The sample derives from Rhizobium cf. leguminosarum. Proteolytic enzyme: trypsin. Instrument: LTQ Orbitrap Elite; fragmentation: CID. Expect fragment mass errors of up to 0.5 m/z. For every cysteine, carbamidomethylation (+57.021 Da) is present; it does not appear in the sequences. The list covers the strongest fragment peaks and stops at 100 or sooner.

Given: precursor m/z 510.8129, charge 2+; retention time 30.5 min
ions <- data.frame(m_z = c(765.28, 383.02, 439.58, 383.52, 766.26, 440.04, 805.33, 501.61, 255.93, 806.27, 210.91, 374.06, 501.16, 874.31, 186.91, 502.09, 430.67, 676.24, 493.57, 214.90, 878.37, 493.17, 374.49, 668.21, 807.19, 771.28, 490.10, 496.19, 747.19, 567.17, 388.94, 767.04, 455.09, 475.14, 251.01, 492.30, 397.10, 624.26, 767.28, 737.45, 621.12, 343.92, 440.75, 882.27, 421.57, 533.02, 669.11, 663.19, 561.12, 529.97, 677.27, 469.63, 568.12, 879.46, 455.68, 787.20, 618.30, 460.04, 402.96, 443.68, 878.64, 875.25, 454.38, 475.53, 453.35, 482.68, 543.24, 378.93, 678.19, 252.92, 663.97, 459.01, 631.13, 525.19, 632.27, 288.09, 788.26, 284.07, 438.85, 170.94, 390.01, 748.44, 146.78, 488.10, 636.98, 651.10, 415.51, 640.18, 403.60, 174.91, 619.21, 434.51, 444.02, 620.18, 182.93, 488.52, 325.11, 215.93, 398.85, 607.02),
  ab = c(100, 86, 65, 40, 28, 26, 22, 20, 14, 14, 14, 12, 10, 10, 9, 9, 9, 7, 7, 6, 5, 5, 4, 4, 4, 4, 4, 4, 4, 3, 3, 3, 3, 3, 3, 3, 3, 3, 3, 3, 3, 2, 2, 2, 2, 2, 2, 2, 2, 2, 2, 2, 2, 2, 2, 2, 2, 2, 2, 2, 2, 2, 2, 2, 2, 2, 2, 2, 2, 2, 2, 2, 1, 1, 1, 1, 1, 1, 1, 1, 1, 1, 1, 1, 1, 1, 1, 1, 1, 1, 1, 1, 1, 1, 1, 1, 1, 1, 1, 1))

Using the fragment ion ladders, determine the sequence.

The 2+ precursor ion, m/z 510.8129, has neutral mass 1019.611 Da.

y series, C-terminal end first, starting from the mass of water plus a proton (19.018):
y 397.10: +378.08 = unidentified residues
y 496.19: +99.09 = V
y 567.17: +70.98 = A
y 668.21: +101.04 = T
y 765.28: +97.07 = P
y 878.37: +113.09 = L/I
The whole peptide (MH+) lies 142.25 above the last y ion, matching maybe A + A

b ions, from the N-terminus, starting at a proton (1.007):
b 255.93: +254.92 = possibly R + V (order not shown)
b 624.26: +368.33 = unidentified residues
b 874.31: +250.05 = possibly H + L/I, or S + Y (order not shown)
Going from the last b ion to the whole peptide (MH+ minus water): 128.30 = K/Q

Result: {142.25}LPTAV{250.05}(K/Q), incomplete where a mass is shown. Mass does not tell L from I, so L stands for either.

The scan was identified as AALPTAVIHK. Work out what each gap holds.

142.25 Da is AA, whose residues add up to 142.074.
250.05 Da is IH, whose residues add up to 250.143.
The peptide's calculated mass is 1019.613 Da.

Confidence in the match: 0.99
Annotation:
255.93  b3
374.06  y7-H2O(2+)
383.02  y7(2+)
397.10  y3
430.67  y8-H2O(2+)
439.58  y8(2+)
475.14  y9(2+)
496.19  y4
501.61  prec-H2O(2+)
567.17  y5
624.26  b7
668.21  y6
669.11  y6 isotope
747.19  y7-H2O
765.28  y7
766.26  y7 isotope
874.31  b9
875.25  b9 isotope
878.37  y8